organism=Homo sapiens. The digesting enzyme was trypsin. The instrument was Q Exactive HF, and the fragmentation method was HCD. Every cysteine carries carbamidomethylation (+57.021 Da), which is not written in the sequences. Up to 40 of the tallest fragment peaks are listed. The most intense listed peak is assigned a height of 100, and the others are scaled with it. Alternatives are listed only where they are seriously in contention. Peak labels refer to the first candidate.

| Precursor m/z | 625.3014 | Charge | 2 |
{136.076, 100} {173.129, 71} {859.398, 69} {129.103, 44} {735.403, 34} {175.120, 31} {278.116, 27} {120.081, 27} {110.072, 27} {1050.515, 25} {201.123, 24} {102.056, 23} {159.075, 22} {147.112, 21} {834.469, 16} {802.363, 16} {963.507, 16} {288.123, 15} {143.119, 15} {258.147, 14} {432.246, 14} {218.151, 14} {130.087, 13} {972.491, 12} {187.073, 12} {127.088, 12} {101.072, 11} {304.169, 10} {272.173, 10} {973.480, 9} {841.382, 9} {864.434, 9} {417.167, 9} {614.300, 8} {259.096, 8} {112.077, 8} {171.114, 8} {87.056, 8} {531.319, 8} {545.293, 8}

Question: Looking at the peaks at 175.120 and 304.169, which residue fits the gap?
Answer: Difference 129.049, in line with glutamate (E) (residue mass 129.043).

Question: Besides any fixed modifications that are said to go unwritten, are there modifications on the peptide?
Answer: No, none.

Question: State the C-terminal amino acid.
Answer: R = arginine.

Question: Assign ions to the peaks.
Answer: 87.06 -> a2+, 102.06 -> imm E, 120.08 -> imm F, 136.08 -> imm Y, 175.12 -> y1+, 258.15 -> IGS internal, 278.12 -> b3+, 304.17 -> y2+, 614.30 -> y4+, 802.36 -> y6+, 841.38 -> y7-H2O+, 859.40 -> y7+, 972.49 -> y8+

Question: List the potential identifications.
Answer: GGYIGSTYFER
Assignment confidence: very high
Apparently also in the isolation window: TGEEVGFVVDAK, charge 2, m/z 625.82; its peaks: 147.11 -> y1+, 218.15 -> y2+, 288.12 -> b3+, 417.17 -> b4+, 432.25 -> y4+, 531.32 -> y5+